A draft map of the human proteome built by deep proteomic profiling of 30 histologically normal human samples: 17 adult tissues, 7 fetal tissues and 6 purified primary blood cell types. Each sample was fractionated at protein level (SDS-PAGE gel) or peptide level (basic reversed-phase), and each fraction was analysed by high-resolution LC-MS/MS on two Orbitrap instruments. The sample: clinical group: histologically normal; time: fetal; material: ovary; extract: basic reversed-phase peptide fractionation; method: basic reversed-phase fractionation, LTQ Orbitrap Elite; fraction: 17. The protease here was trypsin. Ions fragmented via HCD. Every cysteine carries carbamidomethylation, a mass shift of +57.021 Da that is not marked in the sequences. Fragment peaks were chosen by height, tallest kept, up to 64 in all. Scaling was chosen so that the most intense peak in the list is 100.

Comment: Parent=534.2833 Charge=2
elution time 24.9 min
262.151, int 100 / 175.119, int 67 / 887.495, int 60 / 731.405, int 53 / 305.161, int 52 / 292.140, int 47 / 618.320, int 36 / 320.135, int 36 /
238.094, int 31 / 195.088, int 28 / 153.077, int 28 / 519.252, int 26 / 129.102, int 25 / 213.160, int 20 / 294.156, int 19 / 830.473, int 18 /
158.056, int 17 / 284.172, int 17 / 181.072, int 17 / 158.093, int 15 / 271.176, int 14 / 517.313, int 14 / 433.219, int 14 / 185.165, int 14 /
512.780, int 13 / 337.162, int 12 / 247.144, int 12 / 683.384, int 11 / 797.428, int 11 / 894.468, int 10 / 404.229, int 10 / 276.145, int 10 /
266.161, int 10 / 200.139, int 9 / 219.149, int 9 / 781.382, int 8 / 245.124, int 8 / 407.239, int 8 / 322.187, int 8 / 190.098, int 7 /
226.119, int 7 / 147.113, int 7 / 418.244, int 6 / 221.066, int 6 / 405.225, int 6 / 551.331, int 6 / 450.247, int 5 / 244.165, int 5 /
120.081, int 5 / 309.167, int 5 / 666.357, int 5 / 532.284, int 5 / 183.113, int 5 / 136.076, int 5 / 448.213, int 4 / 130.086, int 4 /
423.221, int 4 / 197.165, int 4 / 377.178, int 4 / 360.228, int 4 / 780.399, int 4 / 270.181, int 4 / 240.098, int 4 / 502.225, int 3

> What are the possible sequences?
{"(+43.01)-HGVIVAADSR": "very strong"}

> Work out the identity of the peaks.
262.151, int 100 y2 / 175.119, int 67 y1 / 887.495, int 60 y9 / 731.405, int 53 y7 / 305.161, int 52 none / 292.140, int 47 none / 618.320, int 36 y6 / 320.135, int 36 none /
238.094, int 31 b2 / 195.088, int 28 none / 153.077, int 28 a1 / 519.252, int 26 y5 / 129.102, int 25 none / 213.160, int 20 int(VI) / 294.156, int 19 none / 830.473, int 18 y8 /
158.056, int 17 none / 284.172, int 17 none / 181.072, int 17 b1 / 158.093, int 15 y1-NH3 / 271.176, int 14 none / 517.313, int 14 none / 433.219, int 14 none / 185.165, int 14 int(VI-CO) /
512.780, int 13 none / 337.162, int 12 b3 / 247.144, int 12 none / 683.384, int 11 none / 797.428, int 11 none / 894.468, int 10 none / 404.229, int 10 none / 276.145, int 10 none /
266.161, int 10 none / 200.139, int 9 none / 219.149, int 9 none / 781.382, int 8 none / 245.124, int 8 y2-NH3 / 407.239, int 8 none / 322.187, int 8 none / 190.098, int 7 none /
226.119, int 7 none / 147.113, int 7 none / 418.244, int 6 none / 221.066, int 6 none / 405.225, int 6 none / 551.331, int 6 none / 450.247, int 5 b4 / 244.165, int 5 none /
120.081, int 5 none / 309.167, int 5 a3 / 666.357, int 5 none / 532.284, int 5 none / 183.113, int 5 none / 136.076, int 5 none / 448.213, int 4 y4 / 130.086, int 4 none /
423.221, int 4 none / 197.165, int 4 none / 377.178, int 4 y3 / 360.228, int 4 none / 780.399, int 4 none / 270.181, int 4 int(GVI) / 240.098, int 4 none / 502.225, int 3 y5-NH3

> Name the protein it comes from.
Proteasome subunit beta type-5 (PSMB5, P28074), residues 69 to 78.

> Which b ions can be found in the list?
b1, b2, b3 and b4.

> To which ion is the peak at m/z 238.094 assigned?
The peak at m/z 238.094 belongs to b2, i.e. the first 2 residues (HG), charge 1+.

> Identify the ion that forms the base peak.
For m/z 262.151, the assignment is y2: the last 2 residues (SR), charge 1+.